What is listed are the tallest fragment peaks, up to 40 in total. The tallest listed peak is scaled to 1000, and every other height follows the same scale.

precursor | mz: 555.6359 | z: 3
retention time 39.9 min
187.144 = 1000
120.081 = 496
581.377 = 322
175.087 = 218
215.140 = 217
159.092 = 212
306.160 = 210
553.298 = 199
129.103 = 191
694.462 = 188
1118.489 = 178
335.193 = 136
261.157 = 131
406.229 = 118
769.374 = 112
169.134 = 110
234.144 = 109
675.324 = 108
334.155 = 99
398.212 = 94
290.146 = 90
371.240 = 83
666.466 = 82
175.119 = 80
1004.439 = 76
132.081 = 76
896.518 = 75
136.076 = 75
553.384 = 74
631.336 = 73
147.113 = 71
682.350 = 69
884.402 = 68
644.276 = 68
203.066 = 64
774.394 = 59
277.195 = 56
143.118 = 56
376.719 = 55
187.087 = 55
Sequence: TLRPLLSDSEFATSK
Probability correct: 99%
Calculated mass: 1663.8781 Da
Error: +4.7 ppm
Bond coverage: 11 of 14
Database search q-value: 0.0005
Stretches of unproven order: T1-L2, P4-L5, S9-E10
Assignments: {"a2": 187.144, "F immonium": 120.081, "b5": 581.377, "b2": 215.140, "y5": 553.298, "y1-H2O": 129.103, "b6": 694.462, "y3": 335.193, "y4": 406.229, "y7": 769.374, "y2": 234.144, "b3": 371.240, "a6": 666.466, "b8": 896.518, "a5": 553.384, "y1": 147.113, "y8": 884.402, "SD internal": 203.066}

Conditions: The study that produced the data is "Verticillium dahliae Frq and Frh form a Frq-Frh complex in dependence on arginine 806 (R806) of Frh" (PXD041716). Taxon: Verticillium dahliae JR2. Peptides were generated by digestion with trypsin. The fragmentation method was HCD, and the measurements were made on Q Exactive HF.